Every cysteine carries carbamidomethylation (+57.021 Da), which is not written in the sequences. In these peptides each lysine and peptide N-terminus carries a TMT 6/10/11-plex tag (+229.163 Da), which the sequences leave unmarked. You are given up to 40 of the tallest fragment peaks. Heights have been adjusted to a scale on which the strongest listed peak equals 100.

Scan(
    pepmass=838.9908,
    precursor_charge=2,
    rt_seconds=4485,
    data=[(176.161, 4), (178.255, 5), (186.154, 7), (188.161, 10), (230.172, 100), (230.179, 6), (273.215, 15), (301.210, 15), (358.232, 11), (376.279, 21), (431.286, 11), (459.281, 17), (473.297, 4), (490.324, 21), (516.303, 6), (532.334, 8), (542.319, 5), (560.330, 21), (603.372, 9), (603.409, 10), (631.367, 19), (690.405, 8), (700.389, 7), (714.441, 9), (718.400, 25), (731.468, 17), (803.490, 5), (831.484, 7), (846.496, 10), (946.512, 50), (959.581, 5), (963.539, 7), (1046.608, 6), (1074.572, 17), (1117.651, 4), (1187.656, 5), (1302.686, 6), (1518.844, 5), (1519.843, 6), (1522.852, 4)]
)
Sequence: AGTTASLDQLNK
Confidence in the match: very high, 99%
Formula: C66[13C]8H127N17[15N]2O24; Monoisotopic mass: 1675.9510 Da; Explained intensity: 88%; Backbone bonds with an ion: 11 of 11; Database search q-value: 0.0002; Source protein: NADPH-dependent FMN reductase (Dhaf_2588, B8FVA6); Location: 126-137; Protein's organism: Desulfitobacterium hafniense
Interpreted peaks: 230.172 (cleaved tag); 273.215 (a1); 301.210 (b1); 358.232 (b2); 376.279 (y1); 431.286 (a3); 459.281 (b3); 473.297 (y2-NH3); 490.324 (y2); 532.334 (a4); 542.319 (b4-H2O); 560.330 (b4); 603.372 (a5); 603.409 (y3); 631.367 (b5); 690.405 (a6); 700.389 (b6-H2O); 714.441 (y4-NH3); 718.400 (b6); 731.468 (y4); 803.490 (a7); 831.484 (b7); 846.496 (y5); 946.512 (b8); 959.581 (y6); 1046.608 (y7); 1074.572 (b9); 1117.651 (y8); 1187.656 (b10)

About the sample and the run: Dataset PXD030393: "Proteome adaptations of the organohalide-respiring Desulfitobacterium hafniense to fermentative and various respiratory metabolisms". The sample material stems from Desulfitobacterium hafniense DCB-2. Conditions of this sample: strain: DCB-2; material: cells; extract: OFF-Gel peptide fraction; fraction: 07. The proteins were cleaved with trypsin. Recorded with HCD fragmentation (instrument: Orbitrap Fusion Lumos).